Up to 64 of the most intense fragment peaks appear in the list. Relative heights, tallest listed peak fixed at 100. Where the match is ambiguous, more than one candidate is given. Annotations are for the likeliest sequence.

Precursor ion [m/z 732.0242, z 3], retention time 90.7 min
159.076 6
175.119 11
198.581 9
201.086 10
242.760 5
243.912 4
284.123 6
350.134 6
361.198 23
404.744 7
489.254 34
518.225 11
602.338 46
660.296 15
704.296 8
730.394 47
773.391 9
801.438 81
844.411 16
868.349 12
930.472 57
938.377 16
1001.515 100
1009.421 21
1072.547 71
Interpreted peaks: 175.119 -> y1 +R | 361.198 -> y2 +W | 489.254 -> y3 +Q | 602.338 -> y4 +L | 730.394 -> y5 +Q | 801.438 -> y6 +A | 930.472 -> y7 +E | 1001.515 -> y8 +A | 1072.547 -> y9 +A | 350.134 -> b3 +ADY | 704.296 -> b7 | 938.377 -> b9 +YA | 1009.421 -> b10 +A | 159.076 -> a2 | 201.086 -> int AE | 284.123 -> int PDA | 518.225 -> int PDAAY
Proposed peptides:
1. ADYPDAAYAALAAEAQLQWR (prob. 99%)
Modifications: none | Residues whose order the peaks leave open: A1-Y3, P4-A7, Y8-A9

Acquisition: The sample under study is from Sordaria macrospora. Recorded for this sample: strain: R19027 (wild type); genotype: wild type; genome: PRJNA391581; material: mycelium; time: 7 days; medium: BMM liquid medium; method: trypsin digestion, pH 8. The digest was prepared with trypsin.